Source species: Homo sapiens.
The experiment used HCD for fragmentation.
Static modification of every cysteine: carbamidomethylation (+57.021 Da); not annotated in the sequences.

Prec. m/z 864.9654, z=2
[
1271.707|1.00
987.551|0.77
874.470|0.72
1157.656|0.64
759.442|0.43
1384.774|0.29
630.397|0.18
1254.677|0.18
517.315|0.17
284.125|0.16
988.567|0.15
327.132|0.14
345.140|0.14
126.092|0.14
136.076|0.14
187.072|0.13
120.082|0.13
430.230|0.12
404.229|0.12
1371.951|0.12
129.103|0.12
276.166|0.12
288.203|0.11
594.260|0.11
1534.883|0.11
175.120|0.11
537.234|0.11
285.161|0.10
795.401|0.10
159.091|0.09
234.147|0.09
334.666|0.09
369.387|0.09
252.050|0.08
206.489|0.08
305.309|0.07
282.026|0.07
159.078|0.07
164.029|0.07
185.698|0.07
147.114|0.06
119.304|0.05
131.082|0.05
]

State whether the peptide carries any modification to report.
Nope.

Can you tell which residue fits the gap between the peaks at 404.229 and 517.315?
The spacing comes out at 113.086. That corresponds to leucine or isoleucine (L/I), residue mass 113.084.

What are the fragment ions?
{"175.12": "y1", "276.17": "y2", "404.23": "y3", "517.32": "y4", "630.40": "y5", "759.44": "y6", "874.47": "y7", "987.55": "y8", "1157.66": "y10", "1271.71": "y11", "1384.77": "y12", "187.07": "b2", "345.14": "b4", "1254.68": "y11-NH3", "327.13": "b4-H2O", "159.08": "a2"}

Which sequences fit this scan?
GEGTINGLLDELLQTR [near certain]

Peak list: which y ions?
y1, y2, y3, y4, y5, y6, y7, y8, y10, y11 and y12.

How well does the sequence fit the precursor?
Error in ppm: +6.3 (calculated m/z 864.9600).

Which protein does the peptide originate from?
Caspase recruitment domain-containing protein 16 (CARD16, Q5EG05), residues 18 to 33; the same sequence is also encoded elsewhere (other genes: 1).

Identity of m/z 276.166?
The peak at m/z 276.166 comes from y2, that is, the last 2 residues (TR), charge 1+.